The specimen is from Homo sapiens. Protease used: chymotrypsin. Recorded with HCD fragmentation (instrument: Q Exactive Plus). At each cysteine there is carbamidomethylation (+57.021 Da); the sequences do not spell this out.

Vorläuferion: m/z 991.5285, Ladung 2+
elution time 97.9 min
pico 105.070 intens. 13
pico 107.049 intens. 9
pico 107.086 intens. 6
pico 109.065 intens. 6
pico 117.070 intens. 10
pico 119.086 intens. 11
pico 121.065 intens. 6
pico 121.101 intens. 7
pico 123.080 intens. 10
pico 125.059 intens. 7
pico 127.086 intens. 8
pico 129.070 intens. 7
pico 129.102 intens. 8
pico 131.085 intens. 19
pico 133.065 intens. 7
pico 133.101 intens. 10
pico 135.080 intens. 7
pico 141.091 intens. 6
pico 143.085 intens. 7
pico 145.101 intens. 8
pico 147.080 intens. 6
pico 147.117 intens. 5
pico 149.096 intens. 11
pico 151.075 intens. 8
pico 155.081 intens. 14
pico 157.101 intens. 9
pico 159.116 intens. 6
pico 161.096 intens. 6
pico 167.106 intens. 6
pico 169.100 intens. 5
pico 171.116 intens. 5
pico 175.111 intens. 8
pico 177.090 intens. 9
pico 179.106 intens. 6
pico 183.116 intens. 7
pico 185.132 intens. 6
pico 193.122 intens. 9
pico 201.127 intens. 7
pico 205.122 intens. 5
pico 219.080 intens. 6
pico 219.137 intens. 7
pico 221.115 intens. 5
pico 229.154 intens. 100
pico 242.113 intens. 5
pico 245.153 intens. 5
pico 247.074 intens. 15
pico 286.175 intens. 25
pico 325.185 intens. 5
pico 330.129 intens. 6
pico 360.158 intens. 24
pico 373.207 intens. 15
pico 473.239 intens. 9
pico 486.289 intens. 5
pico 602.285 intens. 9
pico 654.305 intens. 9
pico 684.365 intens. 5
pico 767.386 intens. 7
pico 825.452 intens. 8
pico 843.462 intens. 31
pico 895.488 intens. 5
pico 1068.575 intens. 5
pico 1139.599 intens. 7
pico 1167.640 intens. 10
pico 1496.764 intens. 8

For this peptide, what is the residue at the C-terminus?
Leucine or isoleucine, written L/I.

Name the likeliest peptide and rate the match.
1. DMLLEKLPQVAEEISGPL, 99%

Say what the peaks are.
127.09: internal-GP-28; 155.08: internal-GP; 219.08: a(2); 229.15: y(2); 242.11: internal-SGP; 247.07: b(2); 286.18: y(3); 325.19: internal-PQV; 330.13: internal-AEE; 360.16: b(3); 373.21: y(4); 473.24: b(4); 486.29: y(5); 602.29: b(5); 654.31: internal-PQVAEE; 684.37: b(12)^2+; 825.45: b(7)-18; 843.46: b(7); 1068.58: b(9); 1139.60: y(11); 1167.64: b(10); 1496.76: b(13)

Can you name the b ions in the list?
b2, b3, b4, b5, b7, b9, b10, b12 and b13.

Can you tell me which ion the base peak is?
m/z 229.154 is identified as y(2), representing the last 2 residues (PL), charge 1+.

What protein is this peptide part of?
Flotillin-1 (FLOT1, O75955), residues 355 to 372.